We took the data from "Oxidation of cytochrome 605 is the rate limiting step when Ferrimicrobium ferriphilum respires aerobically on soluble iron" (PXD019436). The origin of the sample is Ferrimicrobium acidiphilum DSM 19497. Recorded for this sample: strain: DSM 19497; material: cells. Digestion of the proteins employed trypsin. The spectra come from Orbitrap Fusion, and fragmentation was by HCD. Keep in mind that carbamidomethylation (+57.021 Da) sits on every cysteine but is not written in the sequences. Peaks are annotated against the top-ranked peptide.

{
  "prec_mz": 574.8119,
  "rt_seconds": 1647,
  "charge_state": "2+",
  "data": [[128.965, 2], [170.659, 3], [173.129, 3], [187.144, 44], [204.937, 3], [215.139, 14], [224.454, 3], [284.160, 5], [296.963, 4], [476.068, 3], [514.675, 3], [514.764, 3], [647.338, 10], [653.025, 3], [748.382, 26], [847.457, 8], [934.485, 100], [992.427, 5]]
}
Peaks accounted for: 187.144 a2 | 215.139 b2 | 284.160 b3-H2O | 647.338 y5 | 748.382 y6 | 847.457 y7 | 934.485 y8
Peptide candidates:
  TISVTTEEIR (prob. 90%)
Mods: none
Error: +0.7 ppm
Intensity explained: 85%
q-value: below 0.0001
Neutral mass: 1147.609 Da
Order taken from the database: T1-I2, T6-R10